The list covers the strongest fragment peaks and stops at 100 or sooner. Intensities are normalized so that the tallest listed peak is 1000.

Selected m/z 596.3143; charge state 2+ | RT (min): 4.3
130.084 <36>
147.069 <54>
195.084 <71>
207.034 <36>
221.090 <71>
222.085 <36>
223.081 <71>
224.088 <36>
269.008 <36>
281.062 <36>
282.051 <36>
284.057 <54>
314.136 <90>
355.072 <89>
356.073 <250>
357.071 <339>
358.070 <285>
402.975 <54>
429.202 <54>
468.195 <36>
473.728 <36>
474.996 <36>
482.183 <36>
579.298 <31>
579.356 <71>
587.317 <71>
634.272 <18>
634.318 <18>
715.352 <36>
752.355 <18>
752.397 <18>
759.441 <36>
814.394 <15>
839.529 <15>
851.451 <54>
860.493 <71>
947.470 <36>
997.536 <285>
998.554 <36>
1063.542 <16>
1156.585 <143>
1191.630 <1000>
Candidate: GHHTNSIQAVK
Confidence in the match: 99%
Modifications: none
Formula: C50H82N18O16
Theoretical neutral mass: 1190.6156 Da
Share of listed intensity explained: 46%
Order not shown by the fragments: G1-H2, N5-S6, I7-A9, V10-K11
Ion assignments:
130.084: y1-NH3
195.084: b2
314.136: b3-H2O
429.202: b8-H2O^2+
473.728: b9^2+
587.317: prec-H2O^2+
634.272: b6
759.441: y7
860.493: y8
997.536: y9
1191.630: prec

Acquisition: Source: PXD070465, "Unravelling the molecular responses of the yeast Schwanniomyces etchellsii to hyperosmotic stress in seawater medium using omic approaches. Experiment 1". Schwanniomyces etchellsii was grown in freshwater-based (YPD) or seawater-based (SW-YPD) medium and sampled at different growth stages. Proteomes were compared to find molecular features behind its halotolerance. Recorded for this sample: organism: Schwanniomyces etchellsii; strain: CECT 11406; material: yeast cells. Proteins were proteolysed with trypsin. Instrument used: TripleTOF 6600+.